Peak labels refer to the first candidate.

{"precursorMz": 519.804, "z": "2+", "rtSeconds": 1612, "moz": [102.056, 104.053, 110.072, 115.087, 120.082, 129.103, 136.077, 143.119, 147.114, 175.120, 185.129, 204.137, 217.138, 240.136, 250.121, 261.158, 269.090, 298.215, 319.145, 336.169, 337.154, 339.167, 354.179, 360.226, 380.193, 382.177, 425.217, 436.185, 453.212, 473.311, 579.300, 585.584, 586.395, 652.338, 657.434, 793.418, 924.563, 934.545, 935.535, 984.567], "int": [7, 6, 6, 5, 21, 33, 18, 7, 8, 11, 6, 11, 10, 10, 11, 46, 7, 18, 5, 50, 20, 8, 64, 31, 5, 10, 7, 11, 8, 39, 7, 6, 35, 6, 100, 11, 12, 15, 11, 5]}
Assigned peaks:
ion	m/z
y1 +K	147.114
y2 +G	204.137
y3 +G	261.158
y4 +V	360.226
y5 +L	473.311
y6 +I	586.395
y7 +A	657.434
y10 +D(-h2o)GI	924.563
b3 +ND(-h2o)G	269.090
b4 +I	382.177
b5 +A	453.212
y1-H2O	129.103
b5-NH3	436.185
a4	354.179
a5	425.217
int. IA	185.129
int. IAI	298.215
int. D(-h2o)GIA	339.167
Peptide: ND(-h2o)GIAILVGGK - 0.85
Mods: dehydration on D2
Formula: C46H79N13O14
Calculated monoisotopic mass: 1037.5869 Da
Organism: Acididesulfobacillus acetoxydans

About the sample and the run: Sample origin: Acididesulfobacillus acetoxydans. The sample: strain: DSM 29876; material: cells; medium: anoxic basal medium with glycerol and yeast extract; time: mid-exponential phase; treatment: nitrate as electron acceptor (20 mM nitrate). enzyme=trypsin. These are HCD spectra acquired on Orbitrap Exploris 480.